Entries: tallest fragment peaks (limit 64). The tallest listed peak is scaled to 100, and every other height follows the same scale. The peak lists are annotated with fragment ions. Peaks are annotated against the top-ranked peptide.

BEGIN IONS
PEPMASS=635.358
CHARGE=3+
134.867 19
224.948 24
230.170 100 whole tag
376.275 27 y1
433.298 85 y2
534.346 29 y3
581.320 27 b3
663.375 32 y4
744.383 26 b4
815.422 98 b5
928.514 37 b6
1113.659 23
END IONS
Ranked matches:
1. [+229.1629]-HVDYALIAEETGK[+229.1629] (99%)
Mods: a TMT 6/10/11-plex tag on the N-terminus and a TMT 6/10/11-plex tag on K13 | Chemical formula: C80[13C]8H140N18[15N]2O26 | Intensity explained: 88% | From protein: Acyl-CoA dehydrogenase family member 11 (ACAD11, Q709F0) | Neutral mass: 1903.052 Da | Residues whose order the peaks leave open: H1-D3, I7-E9

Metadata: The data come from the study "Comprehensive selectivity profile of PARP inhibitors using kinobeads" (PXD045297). Origin (species): Homo sapiens. Conditions of this sample: material: lysate mix of HEK293, K-562, HepG2 cells and placenta; method: kinobeads pull-down, TMT labelled. Protease for the digest: trypsin.